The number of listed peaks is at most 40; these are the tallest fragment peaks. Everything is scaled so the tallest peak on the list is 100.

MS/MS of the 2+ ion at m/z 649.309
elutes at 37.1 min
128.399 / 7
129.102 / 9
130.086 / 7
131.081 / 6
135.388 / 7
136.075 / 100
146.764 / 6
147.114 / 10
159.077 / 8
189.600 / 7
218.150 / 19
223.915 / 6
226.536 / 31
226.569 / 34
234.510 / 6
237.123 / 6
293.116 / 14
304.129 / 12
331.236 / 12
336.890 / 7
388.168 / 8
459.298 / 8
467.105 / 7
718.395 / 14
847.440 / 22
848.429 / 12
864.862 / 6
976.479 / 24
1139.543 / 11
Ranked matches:
  GTYEEC[Carbamidomethyl]VQLAK: 0.99
Theoretical neutral mass: 1296.6020 Da | Cleavages seen: 8 of 10 | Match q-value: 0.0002 | Protein's organism: Fervidobacterium gondwanense
Assigned peaks: 147.114 = y1 | 218.150 = y2 | 331.236 = y3 | 459.298 = y4 | 718.395 = y6 | 847.440 = y7 | 976.479 = y8 | 1139.543 = y9 | 159.077 = b2 | 129.102 = y1-18 | 130.086 = y1-17 | 304.129 = b3-18 | 131.081 = a2 | 293.116 = YE internal | 388.168 = C[Carbamidomethyl]VQ internal | 136.075 = imm Y

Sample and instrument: The sample material stems from Fervidobacterium gondwanense DSM 13020. Digestion of the proteins employed trypsin. Mass spectrometer used: Orbitrap Exploris 480.